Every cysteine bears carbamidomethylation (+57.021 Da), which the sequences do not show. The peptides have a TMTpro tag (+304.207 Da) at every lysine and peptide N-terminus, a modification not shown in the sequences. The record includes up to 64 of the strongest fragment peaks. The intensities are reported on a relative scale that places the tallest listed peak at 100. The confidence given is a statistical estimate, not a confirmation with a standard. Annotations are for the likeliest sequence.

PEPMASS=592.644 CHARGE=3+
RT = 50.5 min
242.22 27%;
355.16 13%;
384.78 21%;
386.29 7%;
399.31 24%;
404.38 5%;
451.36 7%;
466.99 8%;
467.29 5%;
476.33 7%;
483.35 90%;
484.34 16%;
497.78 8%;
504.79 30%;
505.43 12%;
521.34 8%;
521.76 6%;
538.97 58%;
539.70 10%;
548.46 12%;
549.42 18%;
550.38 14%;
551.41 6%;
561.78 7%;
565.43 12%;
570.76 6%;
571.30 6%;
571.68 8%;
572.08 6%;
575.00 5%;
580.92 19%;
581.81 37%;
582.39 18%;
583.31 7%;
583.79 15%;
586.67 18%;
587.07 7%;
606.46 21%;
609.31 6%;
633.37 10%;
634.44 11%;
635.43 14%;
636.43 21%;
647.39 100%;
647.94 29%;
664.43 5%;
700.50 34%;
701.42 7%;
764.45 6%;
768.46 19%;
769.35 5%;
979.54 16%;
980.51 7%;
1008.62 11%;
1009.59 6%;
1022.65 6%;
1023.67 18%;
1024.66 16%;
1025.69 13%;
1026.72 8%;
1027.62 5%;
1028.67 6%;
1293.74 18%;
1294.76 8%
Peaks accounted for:
  386.29 y4
  483.35 y5 +P
  242.22 y5(2+)
  768.46 y8 +PGM
  384.78 y8(2+)
  979.54 y11 +PGG
  538.97 y12(2+) +P
  664.43 y15(2+) +PPG
  700.50 b5
  399.31 b6(2+) +P
  476.33 b8(2+) +PG
  1008.62 b9 +G
  504.79 b9(2+)
  581.81 b11(2+) +PG
  1293.74 b12 +M
  647.39 b12(2+)
  467.29 b8-H2O(2+)
  586.67 p-H2O(3+)
  484.34 y5 iso1
  701.42 b5 iso1
  769.35 y8 iso1
  980.51 y11 iso1
  1009.59 b9 iso1
  1294.76 b12 iso1
Proposed peptide: SGPPGPPGGPGMPPGGR [90%]
Mods: only the fixed ones | Calculated monoisotopic mass: 1774.9109 Da | Share of listed intensity explained: 57% | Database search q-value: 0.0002 | From protein: Far upstream element-binding protein 2 (KHSRP, Q92945) | Organism: Homo sapiens | Observed mass: 1774.910 Da

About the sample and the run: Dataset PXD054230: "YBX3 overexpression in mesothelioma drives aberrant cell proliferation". Source species: Homo sapiens. Experimental condition: material: cultured cells; extract: OOPS interface (RNA-bound proteins); mixed conditions: mesothelioma patient-derived cell lines 7T, 8T, 13T and healthy primary control cells. Cleavage enzyme: trypsin. The fragmentation method was CID, and the measurements were made on Orbitrap Fusion Lumos. Expect fragment mass errors of up to 0.5 m/z.